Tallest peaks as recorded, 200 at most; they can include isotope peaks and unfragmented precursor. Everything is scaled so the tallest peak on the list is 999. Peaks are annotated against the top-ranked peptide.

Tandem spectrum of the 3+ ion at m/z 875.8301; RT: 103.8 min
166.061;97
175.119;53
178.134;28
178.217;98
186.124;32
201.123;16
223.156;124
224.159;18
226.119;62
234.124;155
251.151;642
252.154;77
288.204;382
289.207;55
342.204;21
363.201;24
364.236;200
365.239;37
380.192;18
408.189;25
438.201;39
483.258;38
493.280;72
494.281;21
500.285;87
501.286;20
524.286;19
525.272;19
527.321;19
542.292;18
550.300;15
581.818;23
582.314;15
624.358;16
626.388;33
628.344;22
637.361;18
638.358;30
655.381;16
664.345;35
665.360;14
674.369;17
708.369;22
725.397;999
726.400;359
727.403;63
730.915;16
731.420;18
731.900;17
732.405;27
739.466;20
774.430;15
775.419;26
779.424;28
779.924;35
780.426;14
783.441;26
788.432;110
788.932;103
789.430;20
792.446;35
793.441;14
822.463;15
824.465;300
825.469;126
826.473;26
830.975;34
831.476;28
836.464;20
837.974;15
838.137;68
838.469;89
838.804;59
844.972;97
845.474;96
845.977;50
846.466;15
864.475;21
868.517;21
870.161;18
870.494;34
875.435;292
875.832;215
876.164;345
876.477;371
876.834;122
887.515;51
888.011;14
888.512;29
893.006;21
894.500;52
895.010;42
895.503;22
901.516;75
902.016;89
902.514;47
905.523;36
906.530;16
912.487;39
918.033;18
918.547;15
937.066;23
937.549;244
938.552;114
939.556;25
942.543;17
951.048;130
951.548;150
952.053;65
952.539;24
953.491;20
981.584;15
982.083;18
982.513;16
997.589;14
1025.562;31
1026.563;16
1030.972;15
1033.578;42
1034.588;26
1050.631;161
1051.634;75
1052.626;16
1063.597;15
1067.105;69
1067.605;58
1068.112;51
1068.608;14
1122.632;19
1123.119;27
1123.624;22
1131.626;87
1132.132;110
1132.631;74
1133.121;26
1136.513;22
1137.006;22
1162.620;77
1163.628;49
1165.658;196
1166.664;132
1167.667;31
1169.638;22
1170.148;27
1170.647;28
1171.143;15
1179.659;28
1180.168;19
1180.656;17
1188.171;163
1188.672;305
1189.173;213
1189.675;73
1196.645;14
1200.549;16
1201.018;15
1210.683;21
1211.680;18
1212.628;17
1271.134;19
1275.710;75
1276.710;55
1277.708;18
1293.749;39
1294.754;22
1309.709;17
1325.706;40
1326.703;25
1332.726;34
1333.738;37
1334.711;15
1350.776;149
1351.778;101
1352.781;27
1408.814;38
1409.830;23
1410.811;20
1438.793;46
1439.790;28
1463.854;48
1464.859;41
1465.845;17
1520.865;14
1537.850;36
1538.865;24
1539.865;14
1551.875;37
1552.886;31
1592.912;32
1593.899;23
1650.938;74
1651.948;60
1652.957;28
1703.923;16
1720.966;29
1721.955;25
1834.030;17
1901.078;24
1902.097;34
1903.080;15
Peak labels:
y1 +R 175.12
y2 +L 288.20
y4 +PD 500.29
y5 +Q 628.34
y6 +P 725.40
y6++ 363.20
y7 +V 824.47
y8 +L 937.55
y9 +L 1050.63
y10 +D 1165.66
y11 +K 1293.75
y12 +G 1350.78
y13 +L 1463.85
y14 +E 1592.91
y15 +Q 1720.97
y16 +L 1834.03
y17++ +K 981.58
y19++ +GN 1067.11
y20++ +E 1131.63
y21++ +L 1188.17
y22+++ +H 838.14
b2 +LH 251.15
b3 +L 364.24
b4 +E 493.28
b5 +G 550.30
b6 +N 664.35
b7 +K 792.45
b8 +L 905.52
b9 +Q 1033.58
b10 +E 1162.62
b10++ 581.82
b11 +L 1275.71
b11++ 638.36
b12 +G 1332.73
b13++ +K 730.92
b14++ +D 788.43
b15++ +L 844.97
b16++ +L 901.52
b17 +V 1901.08
b17++ 951.05
b19++ +PQ 1063.60
b21++ +PD 1169.64
y4-NH3 483.26
y6-NH3 708.37
y12-NH3 1333.74
y15-NH3 1703.92
y20-H2O++ 1122.63
y20-NH3++ 1123.12
y21-NH3++ 1179.66
b7-H2O 774.43
b7-NH3 775.42
b8-H2O 887.52
b14-H2O++ 779.42
b14-NH3++ 779.92
b15-NH3++ 836.46
b16-NH3++ 893.01
b17-NH3++ 942.54
a2 223.16
precursor-NH3+++ 870.16
precursor+++ 875.83
int GK 186.12
int PQ 226.12
int DLL 342.20
int HLE 380.19
int PQPD 438.20
a2 13C 224.16
b2 13C 252.15
y2 13C 289.21
b3 13C 365.24
b4 13C 494.28
y4 13C 501.29
y6 13C 726.40
y6 13C2 727.40
b13++ 13C 731.42
b14-NH3++ 13C 780.43
b14++ 13C 788.93
b14++ 13C2 789.43
y7 13C 825.47
y7 13C2 826.47
y22+++ 13C 838.47
y22+++ 13C2 838.80
b15++ 13C 845.47
b15++ 13C2 845.98
precursor-NH3+++ 13C 870.49
precursor+++ 13C 876.16
b8-H2O 13C 888.51
b16++ 13C 902.02
b16++ 13C2 902.51
b8 13C 906.53
y8 13C 938.55
y8 13C2 939.56
b17++ 13C 951.55
b17++ 13C2 952.05
y17++ 13C 982.08
b9 13C 1034.59
y9 13C 1051.63
y19++ 13C 1067.61
y19++ 13C2 1068.11
y19++ 13C3 1068.61
y20-NH3++ 13C 1123.62
y20++ 13C 1132.13
y20++ 13C2 1132.63
b10 13C 1163.63
y10 13C 1166.66
y10 13C2 1167.67
b21++ 13C 1170.15
b21++ 13C2 1170.65
b21++ 13C3 1171.14
y21-NH3++ 13C 1180.17
y21++ 13C 1188.67
y21++ 13C2 1189.17
y21++ 13C3 1189.68
b11 13C 1276.71
b11 13C2 1277.71
y11 13C 1294.75
y12 13C 1351.78
y12 13C2 1352.78
y13 13C 1464.86
y15 13C 1721.96
b17 13C 1902.10
Best match: LHLEGNKLQELGKDLLVPQPDLR (confidence 99%)
Elemental formula: C117H197N33O35 | Monoisotopic mass: 2624.4650 Da | Share of listed intensity explained: 77% | Cleavages seen: 21 of 22 | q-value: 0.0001 | Precursor neutral mass: 2624.468 Da | Residues the ladder does not order: P20-D21

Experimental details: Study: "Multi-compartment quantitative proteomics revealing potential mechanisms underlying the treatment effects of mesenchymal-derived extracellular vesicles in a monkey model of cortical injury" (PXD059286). Taxonomy: Macaca mulatta. Sample conditions: material: depleted plasma; health: cortical injury of primary motor cortex; time: 14 days after injury (before second infusion). Proteolytic enzyme: trypsin. The fragmentation method was HCD, and the measurements were made on Orbitrap Fusion Lumos.